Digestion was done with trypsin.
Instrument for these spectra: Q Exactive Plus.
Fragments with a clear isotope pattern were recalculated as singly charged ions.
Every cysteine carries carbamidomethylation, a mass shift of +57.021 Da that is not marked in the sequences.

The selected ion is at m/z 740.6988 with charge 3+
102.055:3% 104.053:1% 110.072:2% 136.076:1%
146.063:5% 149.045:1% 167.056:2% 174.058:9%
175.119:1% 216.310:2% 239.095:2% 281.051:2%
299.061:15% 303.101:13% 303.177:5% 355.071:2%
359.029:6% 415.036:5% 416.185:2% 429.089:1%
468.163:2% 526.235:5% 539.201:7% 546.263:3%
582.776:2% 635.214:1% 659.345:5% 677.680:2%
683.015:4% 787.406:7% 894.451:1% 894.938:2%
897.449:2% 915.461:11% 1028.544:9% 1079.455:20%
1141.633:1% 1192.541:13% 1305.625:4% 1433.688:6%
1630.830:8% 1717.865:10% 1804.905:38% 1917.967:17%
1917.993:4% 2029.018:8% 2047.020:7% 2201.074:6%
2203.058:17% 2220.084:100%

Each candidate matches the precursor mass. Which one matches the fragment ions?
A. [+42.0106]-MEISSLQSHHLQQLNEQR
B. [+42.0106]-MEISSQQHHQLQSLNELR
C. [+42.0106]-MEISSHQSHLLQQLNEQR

Option: C; peptide: [+42.0106]-MEISSHQSHLLQQLNEQR. b and y ions matched to peaks: 19 for A, 9 for B and 21 for C.

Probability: 0.99
Fragment ions: 175.119 y1, 303.177 y2, 546.263 y4, 659.345 y5, 787.406 y6, 915.461 y7, 1028.544 y8, 1141.633 y9, 1630.830 y13, 1717.865 y14, 1804.905 y15, 1917.993 y16, 2047.020 y17, 683.015 y17³⁺, 174.058 b1, 303.101 b2, 416.185 b3, 1079.455 b9, 1192.541 b10, 1305.625 b11, 1433.688 b12, 894.938 b15²⁺, 897.449 y7-H2O, 894.451 y15-NH3²⁺, 2029.018 y17-H2O, 146.063 a1, 2220.084 precursor, 102.055 Imm-E, 104.053 Imm-M, 110.072 Imm-H